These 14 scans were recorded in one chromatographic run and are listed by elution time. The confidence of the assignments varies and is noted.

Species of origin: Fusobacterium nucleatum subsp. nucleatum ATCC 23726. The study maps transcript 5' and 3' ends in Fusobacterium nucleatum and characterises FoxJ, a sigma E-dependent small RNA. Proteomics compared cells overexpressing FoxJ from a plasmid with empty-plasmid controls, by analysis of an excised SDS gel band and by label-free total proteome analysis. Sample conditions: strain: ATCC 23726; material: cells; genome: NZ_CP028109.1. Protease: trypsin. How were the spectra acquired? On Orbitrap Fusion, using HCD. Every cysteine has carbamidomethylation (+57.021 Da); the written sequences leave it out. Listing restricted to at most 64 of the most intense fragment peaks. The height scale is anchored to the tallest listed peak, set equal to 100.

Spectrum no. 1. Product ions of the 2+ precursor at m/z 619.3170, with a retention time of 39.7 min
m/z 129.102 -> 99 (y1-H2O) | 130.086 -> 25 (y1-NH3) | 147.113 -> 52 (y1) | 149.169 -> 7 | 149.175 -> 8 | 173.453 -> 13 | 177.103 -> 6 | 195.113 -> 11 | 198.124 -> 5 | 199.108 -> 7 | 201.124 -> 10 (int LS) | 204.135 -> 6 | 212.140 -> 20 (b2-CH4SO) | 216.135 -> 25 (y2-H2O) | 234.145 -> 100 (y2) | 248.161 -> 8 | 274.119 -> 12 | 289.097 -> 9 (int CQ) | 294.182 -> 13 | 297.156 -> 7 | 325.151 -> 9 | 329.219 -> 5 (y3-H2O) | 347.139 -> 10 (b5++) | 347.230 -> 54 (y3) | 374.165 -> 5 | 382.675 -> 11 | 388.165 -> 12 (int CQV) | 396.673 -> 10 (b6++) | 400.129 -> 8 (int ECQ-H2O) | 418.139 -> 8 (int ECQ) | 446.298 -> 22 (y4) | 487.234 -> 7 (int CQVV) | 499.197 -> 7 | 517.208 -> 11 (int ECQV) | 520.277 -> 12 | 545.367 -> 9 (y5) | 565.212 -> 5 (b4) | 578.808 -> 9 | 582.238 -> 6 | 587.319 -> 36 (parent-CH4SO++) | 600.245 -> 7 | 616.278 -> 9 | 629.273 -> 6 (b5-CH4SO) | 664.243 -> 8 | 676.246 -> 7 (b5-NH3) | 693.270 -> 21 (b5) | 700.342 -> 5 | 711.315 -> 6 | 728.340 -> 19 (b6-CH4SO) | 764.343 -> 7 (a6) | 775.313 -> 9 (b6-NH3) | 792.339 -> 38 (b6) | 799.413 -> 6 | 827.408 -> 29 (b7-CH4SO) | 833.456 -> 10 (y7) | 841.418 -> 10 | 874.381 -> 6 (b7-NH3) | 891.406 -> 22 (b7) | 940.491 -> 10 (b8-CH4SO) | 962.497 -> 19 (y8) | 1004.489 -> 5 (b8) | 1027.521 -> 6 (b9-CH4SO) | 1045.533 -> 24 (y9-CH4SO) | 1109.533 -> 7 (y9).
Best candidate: KM[Oxidation]ECQVVLSK - near certain, 99%
Modified residues: oxidation on M2
Calculated mass: 1236.6206 Da
Observed mass: 1236.619 Da

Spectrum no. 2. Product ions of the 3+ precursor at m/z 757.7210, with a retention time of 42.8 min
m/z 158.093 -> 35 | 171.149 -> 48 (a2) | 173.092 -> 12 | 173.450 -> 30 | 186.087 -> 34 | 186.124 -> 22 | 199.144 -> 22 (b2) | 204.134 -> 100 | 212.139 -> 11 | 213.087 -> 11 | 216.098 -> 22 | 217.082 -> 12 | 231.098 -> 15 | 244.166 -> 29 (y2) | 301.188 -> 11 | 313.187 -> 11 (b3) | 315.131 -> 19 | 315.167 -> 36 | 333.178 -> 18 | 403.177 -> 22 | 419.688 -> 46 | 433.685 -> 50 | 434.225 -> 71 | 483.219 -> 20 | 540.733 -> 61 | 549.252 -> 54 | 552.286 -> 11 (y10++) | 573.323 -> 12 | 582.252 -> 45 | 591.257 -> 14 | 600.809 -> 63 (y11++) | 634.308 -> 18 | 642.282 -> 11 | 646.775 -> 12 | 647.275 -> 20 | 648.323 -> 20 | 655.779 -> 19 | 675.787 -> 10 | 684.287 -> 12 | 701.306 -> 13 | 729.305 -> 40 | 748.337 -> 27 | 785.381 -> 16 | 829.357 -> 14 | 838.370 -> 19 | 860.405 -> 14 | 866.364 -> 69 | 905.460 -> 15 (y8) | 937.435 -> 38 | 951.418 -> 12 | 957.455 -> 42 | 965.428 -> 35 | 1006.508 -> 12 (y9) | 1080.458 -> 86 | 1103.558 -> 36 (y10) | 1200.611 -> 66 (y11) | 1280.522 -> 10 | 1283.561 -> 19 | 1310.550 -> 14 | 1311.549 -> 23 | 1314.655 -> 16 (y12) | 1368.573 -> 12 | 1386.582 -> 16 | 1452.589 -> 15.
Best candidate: VVNTTQTNVNPPTSSTEEKPK - very likely, 90%
Modified residues: none
Calculated mass: 2270.1390 Da
Observed mass: 2270.141 Da

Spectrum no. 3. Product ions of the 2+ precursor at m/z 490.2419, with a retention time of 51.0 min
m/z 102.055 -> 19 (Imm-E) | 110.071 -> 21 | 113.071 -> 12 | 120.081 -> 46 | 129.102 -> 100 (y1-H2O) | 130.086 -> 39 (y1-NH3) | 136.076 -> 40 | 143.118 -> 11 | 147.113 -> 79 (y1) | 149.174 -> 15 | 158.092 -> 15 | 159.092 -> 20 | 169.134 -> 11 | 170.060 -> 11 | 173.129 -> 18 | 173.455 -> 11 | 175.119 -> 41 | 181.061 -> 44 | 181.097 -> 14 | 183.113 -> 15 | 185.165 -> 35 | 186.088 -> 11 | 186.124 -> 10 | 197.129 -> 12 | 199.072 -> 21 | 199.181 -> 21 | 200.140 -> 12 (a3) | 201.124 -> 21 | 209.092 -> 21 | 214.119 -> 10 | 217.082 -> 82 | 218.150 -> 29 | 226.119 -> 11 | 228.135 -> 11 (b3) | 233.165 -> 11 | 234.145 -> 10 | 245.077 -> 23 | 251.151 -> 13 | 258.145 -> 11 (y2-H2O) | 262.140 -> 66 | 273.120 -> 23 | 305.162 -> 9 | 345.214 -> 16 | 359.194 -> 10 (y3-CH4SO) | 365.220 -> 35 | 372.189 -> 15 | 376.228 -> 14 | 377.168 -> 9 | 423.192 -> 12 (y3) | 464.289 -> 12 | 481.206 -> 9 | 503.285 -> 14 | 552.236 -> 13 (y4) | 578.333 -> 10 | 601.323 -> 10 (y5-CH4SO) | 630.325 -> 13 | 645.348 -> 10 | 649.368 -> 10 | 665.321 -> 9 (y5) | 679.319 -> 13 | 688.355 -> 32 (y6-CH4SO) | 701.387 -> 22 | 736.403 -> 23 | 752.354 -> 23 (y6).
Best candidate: GGLSLEM[Oxidation]EK - near certain, 99%
Modified residues: oxidation on M7
Calculated mass: 978.4692 Da
Observed mass: 978.469 Da
Another precursor seems to contribute: DESANVFAK [z=2] - y2 218.150, b2 245.077, y3 365.220, y4 464.289, y5 578.333, y6 649.368, y7 736.403

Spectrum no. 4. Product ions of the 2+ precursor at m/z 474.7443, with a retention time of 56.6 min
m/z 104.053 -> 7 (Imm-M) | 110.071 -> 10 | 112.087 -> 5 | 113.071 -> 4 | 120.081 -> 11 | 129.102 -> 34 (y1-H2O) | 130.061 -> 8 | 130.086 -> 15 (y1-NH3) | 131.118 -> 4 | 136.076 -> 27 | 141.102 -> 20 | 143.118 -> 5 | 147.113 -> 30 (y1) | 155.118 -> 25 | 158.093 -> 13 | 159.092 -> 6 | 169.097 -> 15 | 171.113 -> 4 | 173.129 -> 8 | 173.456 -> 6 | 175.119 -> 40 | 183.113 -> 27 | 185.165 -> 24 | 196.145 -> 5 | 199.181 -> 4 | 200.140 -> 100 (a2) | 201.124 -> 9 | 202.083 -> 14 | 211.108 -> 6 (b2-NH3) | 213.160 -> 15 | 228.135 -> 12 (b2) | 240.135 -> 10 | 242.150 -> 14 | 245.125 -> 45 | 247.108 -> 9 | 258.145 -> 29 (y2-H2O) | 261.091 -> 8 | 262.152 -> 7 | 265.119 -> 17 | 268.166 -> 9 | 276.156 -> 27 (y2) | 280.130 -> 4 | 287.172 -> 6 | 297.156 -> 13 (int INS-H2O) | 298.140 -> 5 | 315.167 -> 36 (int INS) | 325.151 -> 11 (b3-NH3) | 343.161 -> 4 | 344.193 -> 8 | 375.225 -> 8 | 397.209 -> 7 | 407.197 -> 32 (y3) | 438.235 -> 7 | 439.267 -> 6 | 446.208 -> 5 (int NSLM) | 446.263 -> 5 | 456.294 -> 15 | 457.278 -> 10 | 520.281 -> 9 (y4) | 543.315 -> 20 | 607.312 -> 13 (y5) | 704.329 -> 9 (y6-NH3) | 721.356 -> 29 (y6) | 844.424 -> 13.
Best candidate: NINSLMEK - near certain, 99%
Modified residues: none
Calculated mass: 947.4746 Da
Observed mass: 947.474 Da

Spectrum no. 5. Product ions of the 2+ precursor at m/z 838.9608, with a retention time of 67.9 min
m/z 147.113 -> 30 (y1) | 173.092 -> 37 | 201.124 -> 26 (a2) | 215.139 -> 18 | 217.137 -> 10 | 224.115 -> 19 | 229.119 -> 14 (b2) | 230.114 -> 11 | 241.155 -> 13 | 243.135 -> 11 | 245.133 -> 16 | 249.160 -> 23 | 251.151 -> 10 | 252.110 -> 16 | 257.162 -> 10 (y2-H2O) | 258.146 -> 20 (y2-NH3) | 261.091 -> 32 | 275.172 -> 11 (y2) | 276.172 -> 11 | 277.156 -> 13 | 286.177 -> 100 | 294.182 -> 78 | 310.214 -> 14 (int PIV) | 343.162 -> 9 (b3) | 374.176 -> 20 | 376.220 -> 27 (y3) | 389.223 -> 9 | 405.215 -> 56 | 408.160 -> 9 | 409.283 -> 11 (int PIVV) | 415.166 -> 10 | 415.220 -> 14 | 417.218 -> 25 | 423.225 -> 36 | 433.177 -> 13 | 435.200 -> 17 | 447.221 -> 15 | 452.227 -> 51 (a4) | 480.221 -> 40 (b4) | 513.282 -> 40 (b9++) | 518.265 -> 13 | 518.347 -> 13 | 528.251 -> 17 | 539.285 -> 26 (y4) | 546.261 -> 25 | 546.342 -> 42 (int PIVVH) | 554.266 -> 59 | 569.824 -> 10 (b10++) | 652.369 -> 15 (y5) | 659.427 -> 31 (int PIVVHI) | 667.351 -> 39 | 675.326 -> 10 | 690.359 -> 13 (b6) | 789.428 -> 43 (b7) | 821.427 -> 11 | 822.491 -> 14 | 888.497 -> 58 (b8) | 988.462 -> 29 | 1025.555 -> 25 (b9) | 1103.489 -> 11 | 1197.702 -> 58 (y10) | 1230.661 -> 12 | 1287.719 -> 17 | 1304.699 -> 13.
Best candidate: DINHPIVVHIYTQK - near certain, 99%
Modified residues: none
Calculated mass: 1675.9046 Da
Observed mass: 1675.907 Da

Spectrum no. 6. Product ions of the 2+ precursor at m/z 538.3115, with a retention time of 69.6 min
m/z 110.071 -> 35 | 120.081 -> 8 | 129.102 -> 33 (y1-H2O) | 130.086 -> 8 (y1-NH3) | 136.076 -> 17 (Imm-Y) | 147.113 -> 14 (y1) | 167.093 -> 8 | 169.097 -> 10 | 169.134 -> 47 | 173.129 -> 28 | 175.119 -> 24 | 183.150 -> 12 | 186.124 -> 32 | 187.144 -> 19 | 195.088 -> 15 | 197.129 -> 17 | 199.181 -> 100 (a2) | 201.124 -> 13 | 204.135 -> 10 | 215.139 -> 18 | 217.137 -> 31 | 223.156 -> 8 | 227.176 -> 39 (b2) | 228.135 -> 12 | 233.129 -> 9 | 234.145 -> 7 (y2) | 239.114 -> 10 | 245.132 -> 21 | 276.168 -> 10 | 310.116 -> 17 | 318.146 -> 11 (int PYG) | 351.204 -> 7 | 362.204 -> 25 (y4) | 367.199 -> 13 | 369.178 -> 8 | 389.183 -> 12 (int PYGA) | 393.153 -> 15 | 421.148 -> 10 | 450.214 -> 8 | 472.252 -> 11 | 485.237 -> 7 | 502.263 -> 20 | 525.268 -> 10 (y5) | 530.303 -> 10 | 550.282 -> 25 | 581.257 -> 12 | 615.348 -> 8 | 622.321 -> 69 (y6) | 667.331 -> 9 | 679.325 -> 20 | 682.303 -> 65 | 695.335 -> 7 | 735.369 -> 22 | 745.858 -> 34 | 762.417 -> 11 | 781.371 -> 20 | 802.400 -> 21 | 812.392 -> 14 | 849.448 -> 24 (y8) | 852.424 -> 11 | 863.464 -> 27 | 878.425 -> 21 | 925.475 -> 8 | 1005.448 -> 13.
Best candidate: LILNPYGASK - near certain, 99%
Modified residues: none
Calculated mass: 1074.6073 Da
Observed mass: 1074.608 Da

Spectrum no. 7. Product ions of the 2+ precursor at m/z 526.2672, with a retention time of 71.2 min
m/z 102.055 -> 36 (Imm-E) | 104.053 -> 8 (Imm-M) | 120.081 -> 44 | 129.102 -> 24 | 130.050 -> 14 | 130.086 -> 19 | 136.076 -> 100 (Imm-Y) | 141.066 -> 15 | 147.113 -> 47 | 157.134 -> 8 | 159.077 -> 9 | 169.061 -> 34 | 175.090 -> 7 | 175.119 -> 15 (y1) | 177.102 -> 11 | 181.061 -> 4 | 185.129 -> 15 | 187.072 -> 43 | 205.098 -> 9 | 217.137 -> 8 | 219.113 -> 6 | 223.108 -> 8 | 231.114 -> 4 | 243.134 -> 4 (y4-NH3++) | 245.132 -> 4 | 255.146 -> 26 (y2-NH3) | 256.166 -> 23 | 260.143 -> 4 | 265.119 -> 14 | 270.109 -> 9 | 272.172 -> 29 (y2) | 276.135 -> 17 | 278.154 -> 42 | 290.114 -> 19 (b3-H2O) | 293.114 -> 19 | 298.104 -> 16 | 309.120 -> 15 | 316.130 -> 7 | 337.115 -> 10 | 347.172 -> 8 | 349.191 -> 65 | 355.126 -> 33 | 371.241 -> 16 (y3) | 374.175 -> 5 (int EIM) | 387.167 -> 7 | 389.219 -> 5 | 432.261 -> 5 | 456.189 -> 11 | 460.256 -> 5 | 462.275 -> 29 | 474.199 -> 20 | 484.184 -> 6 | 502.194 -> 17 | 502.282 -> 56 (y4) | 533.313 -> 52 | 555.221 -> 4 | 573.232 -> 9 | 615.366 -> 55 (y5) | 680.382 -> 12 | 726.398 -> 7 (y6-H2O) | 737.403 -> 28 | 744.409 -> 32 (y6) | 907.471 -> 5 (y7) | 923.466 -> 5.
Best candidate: GSYEIMVPR - near certain, 99%
Modified residues: none
Calculated mass: 1050.5168 Da
Observed mass: 1050.520 Da
Another precursor seems to contribute: EGEGFAIAMK [z=2] - y1 147.113, b2 187.072, y2 278.154, y3 349.191, y4 462.275, y5 533.313, y6 680.382, y7 737.403, y9 923.466

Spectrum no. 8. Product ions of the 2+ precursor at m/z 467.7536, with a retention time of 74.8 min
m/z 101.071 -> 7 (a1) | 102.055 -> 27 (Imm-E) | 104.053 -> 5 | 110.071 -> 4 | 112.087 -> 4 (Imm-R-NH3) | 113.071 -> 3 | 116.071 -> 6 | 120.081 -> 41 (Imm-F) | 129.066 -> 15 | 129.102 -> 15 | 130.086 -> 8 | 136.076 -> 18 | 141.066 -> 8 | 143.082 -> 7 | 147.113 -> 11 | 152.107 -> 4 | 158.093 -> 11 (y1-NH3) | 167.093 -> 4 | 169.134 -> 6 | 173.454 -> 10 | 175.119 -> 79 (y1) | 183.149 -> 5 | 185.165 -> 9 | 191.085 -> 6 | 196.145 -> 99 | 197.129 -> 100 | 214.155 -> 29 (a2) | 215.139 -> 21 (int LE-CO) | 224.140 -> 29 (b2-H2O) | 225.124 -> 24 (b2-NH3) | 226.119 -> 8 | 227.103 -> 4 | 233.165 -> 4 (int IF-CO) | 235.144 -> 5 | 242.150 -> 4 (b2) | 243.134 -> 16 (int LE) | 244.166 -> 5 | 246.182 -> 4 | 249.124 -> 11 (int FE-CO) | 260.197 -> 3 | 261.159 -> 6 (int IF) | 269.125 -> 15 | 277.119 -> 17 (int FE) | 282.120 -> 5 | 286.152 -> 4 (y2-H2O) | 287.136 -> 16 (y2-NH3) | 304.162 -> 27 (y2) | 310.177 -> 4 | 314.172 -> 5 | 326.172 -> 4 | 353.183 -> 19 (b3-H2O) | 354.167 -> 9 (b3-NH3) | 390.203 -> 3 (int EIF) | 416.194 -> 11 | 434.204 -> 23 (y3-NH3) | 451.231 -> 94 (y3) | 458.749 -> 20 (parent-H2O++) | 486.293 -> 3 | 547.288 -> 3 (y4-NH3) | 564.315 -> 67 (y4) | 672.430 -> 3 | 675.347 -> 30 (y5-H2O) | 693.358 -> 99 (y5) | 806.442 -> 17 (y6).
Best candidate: QLEIFER - near certain, 99%
Modified residues: none
Calculated mass: 933.4920 Da
Observed mass: 933.493 Da

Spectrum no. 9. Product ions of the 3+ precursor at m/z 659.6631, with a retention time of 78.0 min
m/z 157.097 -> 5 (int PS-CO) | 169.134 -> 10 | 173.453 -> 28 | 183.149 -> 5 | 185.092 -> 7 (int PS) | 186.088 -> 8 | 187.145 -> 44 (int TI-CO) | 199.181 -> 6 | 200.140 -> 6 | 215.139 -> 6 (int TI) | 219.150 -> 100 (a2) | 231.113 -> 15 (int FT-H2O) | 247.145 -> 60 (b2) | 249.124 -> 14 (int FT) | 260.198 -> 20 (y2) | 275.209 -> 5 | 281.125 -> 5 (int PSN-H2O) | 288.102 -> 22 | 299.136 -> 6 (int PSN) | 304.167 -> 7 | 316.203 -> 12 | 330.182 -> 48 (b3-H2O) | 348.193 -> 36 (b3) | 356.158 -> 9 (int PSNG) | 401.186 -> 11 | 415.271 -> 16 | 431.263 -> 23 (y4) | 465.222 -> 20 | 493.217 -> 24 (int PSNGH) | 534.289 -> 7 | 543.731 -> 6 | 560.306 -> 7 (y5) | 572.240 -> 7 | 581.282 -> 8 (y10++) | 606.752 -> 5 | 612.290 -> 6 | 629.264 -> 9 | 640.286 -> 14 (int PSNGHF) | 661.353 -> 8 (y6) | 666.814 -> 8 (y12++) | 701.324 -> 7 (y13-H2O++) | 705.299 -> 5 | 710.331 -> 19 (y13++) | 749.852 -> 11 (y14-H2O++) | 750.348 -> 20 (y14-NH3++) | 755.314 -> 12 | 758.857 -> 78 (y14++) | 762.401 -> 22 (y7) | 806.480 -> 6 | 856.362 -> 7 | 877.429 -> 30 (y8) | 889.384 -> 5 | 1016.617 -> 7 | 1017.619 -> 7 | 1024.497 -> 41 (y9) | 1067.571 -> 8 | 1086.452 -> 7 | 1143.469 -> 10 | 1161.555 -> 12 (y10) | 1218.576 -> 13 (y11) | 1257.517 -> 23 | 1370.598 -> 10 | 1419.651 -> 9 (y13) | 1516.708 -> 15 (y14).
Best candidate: VFTIPSNGHFDTTEGNIK - near certain, 99%
Modified residues: none
Calculated mass: 1975.9640 Da
Observed mass: 1975.967 Da

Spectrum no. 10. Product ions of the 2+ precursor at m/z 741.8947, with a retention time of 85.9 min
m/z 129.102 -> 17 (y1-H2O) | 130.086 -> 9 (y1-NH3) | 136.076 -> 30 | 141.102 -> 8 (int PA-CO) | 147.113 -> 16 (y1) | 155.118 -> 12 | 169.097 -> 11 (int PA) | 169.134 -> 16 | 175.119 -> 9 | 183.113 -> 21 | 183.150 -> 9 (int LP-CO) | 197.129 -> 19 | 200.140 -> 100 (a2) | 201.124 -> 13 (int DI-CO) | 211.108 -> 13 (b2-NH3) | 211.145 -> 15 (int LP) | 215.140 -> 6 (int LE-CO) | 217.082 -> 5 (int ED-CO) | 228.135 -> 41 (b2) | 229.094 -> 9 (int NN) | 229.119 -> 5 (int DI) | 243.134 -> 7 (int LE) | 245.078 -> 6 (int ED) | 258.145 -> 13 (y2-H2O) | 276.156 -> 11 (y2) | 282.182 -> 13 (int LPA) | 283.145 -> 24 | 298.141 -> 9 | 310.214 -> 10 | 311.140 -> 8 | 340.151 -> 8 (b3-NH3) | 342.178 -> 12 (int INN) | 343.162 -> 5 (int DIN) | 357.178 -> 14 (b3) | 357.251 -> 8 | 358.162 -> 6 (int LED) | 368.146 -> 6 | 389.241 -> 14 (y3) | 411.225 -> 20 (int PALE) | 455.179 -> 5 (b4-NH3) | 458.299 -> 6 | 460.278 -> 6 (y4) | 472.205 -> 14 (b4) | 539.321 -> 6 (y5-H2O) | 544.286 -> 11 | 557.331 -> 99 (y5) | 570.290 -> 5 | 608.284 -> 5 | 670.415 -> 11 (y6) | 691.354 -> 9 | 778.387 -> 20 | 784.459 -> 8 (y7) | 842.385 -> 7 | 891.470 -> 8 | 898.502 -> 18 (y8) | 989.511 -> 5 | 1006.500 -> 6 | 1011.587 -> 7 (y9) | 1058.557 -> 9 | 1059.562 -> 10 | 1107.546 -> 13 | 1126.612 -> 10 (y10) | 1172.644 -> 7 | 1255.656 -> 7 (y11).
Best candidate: NLEDINNLPALEK - near certain, 99%
Modified residues: none
Calculated mass: 1481.7726 Da
Observed mass: 1481.775 Da

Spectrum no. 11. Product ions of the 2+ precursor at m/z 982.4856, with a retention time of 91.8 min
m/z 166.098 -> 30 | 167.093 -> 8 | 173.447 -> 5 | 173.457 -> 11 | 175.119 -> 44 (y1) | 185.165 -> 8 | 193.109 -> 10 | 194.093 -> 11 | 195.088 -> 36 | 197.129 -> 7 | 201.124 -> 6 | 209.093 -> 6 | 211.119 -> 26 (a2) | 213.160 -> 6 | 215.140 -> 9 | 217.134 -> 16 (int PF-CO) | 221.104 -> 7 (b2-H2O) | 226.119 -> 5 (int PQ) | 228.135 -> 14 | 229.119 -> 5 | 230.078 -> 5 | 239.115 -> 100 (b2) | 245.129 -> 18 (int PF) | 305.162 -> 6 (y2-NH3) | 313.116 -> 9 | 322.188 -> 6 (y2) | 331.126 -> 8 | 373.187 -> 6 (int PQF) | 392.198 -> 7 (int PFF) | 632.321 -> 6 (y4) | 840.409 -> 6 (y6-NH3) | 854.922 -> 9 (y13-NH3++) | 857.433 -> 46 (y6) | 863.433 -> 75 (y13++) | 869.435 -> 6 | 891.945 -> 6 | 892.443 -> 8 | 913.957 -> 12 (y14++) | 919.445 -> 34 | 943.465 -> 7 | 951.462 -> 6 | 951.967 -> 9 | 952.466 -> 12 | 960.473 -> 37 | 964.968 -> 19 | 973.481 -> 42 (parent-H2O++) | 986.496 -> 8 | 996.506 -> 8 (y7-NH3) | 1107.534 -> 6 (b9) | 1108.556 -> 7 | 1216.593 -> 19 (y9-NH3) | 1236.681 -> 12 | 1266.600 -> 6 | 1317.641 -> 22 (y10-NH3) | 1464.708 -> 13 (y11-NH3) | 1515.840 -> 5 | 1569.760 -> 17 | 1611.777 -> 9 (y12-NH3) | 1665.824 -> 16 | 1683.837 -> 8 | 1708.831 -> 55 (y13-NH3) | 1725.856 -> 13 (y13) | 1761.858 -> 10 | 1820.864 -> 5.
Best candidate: HTPFFTGYRPQFYFR - very likely, 90%
Modified residues: none
Calculated mass: 1962.9529 Da
Observed mass: 1962.957 Da

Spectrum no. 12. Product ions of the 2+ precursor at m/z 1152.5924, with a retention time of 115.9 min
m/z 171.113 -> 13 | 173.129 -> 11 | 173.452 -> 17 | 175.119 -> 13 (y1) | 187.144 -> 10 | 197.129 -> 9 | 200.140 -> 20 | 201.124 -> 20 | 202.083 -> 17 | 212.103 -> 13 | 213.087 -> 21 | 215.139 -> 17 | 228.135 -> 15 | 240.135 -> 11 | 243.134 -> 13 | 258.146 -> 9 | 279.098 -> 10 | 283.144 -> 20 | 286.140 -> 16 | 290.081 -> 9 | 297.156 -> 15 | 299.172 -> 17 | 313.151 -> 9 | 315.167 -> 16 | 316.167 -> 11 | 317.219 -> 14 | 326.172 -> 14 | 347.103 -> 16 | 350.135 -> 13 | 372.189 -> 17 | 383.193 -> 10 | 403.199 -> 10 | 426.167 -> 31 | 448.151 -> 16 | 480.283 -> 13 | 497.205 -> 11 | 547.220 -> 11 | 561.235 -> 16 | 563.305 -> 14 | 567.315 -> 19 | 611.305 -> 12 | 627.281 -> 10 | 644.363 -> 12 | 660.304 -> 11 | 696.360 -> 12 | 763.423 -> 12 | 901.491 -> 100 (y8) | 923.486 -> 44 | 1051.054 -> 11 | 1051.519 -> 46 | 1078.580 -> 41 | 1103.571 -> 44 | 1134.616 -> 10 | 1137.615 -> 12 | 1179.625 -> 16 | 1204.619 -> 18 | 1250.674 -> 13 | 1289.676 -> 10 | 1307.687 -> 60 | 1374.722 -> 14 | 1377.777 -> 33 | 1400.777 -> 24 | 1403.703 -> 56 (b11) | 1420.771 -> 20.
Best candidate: IREEMQIIFQDPFASLNPR - long shot, 30% or LREEMQIIFQDPFASLNPR - long shot, 30%
Mass alone cannot separate the I and L versions.
Observed mass: 2303.170 Da

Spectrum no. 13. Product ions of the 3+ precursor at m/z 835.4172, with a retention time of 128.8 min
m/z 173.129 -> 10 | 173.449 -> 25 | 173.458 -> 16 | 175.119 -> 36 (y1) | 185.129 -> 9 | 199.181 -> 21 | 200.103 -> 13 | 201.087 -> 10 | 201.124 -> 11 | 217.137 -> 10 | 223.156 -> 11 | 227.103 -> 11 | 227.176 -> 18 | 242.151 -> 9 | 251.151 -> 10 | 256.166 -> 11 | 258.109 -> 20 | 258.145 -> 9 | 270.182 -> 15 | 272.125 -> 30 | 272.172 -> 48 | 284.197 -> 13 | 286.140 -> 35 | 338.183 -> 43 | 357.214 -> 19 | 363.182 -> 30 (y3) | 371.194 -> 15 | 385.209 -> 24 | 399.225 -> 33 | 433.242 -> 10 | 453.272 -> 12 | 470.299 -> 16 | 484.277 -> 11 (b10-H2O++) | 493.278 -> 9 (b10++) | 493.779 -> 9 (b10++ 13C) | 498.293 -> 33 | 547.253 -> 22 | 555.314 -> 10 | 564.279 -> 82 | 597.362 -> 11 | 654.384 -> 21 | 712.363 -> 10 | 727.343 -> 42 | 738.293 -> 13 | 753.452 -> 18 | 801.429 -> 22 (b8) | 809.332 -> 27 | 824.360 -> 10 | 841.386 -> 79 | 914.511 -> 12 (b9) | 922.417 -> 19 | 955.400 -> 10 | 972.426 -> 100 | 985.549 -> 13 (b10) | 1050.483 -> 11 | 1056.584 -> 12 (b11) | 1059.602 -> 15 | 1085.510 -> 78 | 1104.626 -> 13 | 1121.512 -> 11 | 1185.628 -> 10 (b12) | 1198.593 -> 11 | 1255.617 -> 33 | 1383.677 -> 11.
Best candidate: KGTPFAAQIAAEQAAQIAMENGMR - very likely, 90%
Modified residues: none
Calculated mass: 2503.2312 Da
Observed mass: 2503.230 Da

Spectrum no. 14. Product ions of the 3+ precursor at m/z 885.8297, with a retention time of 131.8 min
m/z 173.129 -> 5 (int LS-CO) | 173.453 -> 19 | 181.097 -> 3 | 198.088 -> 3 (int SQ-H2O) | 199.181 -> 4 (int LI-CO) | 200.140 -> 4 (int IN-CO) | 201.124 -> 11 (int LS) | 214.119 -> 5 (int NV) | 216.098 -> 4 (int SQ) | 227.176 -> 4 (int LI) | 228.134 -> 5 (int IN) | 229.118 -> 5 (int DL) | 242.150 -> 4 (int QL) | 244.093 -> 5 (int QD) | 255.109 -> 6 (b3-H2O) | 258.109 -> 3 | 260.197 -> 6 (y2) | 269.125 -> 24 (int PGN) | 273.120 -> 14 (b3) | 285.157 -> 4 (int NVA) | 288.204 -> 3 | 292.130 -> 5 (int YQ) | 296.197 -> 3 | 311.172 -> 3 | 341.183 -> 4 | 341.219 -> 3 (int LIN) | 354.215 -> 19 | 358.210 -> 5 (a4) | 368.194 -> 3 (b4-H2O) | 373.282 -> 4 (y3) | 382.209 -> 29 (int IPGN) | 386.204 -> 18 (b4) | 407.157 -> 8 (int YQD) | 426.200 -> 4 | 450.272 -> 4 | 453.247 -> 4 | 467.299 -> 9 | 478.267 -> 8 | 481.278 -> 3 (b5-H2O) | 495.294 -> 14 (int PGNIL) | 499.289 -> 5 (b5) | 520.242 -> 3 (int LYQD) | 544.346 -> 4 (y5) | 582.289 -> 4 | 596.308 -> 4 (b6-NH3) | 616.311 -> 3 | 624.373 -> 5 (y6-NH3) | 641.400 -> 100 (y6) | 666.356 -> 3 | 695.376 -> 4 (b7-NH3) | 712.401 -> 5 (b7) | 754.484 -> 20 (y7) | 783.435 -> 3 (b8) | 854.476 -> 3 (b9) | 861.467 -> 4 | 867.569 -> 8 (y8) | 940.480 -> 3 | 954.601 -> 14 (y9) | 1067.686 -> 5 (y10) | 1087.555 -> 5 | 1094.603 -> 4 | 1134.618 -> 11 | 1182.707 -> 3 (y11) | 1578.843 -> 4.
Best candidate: GSQLINVAAGGTLYQDLSLIPGNILK - near certain, 99%
Modified residues: none
Calculated mass: 2654.4643 Da
Observed mass: 2654.467 Da